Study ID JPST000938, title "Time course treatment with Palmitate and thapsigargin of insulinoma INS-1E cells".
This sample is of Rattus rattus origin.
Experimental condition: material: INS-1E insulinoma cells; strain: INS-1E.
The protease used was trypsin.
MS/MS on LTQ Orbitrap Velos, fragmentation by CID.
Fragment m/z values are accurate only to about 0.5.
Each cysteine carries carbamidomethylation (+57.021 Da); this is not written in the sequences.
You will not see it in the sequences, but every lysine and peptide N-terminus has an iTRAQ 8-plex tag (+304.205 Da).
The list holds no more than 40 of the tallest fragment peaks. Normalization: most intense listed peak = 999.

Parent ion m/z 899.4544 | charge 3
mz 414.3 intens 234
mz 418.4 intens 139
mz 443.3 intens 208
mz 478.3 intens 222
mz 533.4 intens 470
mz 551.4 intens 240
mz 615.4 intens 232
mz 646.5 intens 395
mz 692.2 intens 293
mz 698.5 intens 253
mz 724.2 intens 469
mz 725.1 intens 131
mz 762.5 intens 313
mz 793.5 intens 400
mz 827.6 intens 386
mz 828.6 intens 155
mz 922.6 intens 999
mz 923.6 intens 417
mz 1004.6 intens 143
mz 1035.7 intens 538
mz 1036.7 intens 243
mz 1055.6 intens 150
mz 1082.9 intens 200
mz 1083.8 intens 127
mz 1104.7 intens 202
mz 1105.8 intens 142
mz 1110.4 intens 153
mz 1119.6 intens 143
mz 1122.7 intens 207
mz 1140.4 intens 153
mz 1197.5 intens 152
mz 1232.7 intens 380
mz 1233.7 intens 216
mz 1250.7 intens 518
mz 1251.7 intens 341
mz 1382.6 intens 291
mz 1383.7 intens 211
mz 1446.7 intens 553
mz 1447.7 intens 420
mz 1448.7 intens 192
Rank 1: LDLFEISQPTEDLEFHGVM[Oxidation]R
P(correct): 99%
Elemental formula: C113[13C]7H186N29[15N]O38S
Calculated monoisotopic mass: 2695.3470 Da
Bond coverage: 13 of 19
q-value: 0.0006
Protein: Afadin (Afdn, O35889)
Position in protein: 25-44
Neutral mass: 2695.341 Da
Residues the ladder does not order: P9-E11, L13-E14, G17-R20
Assigned peaks: b1 at 418.4, y4 at 478.3, b2 at 533.4, y5 at 615.4, b3 at 646.5, y12^2 at 724.2, y6 at 762.5, b4 at 793.5, b5 at 922.6, b5 13C at 923.6, y8 at 1004.6, b6 at 1035.7, b6 13C at 1036.7, y18^2 at 1082.9, b7-H2O at 1104.7, b7-H2O 13C at 1105.8, b16^2 at 1110.4, y9 at 1119.6, b7 at 1122.7, y19^2 at 1140.4, b8-H2O at 1232.7, b8 at 1250.7, b8 13C at 1251.7, y12 at 1446.7, y12 13C at 1447.7